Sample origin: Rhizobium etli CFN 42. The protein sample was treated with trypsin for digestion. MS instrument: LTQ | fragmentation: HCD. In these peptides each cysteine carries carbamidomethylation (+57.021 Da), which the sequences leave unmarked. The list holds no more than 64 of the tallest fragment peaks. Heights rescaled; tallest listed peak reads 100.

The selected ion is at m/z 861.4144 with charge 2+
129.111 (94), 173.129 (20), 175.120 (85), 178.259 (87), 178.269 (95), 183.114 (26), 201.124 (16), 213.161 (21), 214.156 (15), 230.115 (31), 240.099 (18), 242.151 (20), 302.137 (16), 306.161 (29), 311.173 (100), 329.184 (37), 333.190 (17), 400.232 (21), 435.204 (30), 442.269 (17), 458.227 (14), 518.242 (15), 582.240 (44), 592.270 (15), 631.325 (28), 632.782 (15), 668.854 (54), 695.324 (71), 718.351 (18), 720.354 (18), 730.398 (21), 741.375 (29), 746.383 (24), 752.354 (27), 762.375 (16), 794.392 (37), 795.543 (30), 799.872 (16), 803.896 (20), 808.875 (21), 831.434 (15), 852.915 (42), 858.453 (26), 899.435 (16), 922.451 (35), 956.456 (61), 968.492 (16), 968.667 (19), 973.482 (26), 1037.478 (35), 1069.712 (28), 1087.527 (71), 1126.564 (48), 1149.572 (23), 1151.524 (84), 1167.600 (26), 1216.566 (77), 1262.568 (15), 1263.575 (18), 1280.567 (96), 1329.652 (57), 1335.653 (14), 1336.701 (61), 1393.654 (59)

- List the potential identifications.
  1. VTQLENDQVLM[Oxidation]EMR | high, 98%

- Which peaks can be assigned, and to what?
  y1 +R	175.120
y2 +M	306.161
y3 +E	435.204
y4 +M[Oxidation]	582.240
y5 +L	695.324
y6 +V	794.392
y7 +Q	922.451
y8 +D	1037.478
y9 +N	1151.524
y10 +E	1280.567
y11 +L	1393.654
b2 +VT	201.124
b3 +Q	329.184
b4 +L	442.269
y4-CH4SO	518.242
y5-CH4SO	631.325
y6-CH4SO	730.398
y7-CH4SO	858.453
y8-CH4SO	973.482
y9-CH4SO	1087.527
y10-CH4SO	1216.566
y10-H2O	1262.568
y11-CH4SO	1329.652
y12-H2O++	752.354
b2-H2O	183.114
b3-H2O	311.173
a2	173.129
y10-H2O isotope	1263.575

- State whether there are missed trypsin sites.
  No missed cleavages.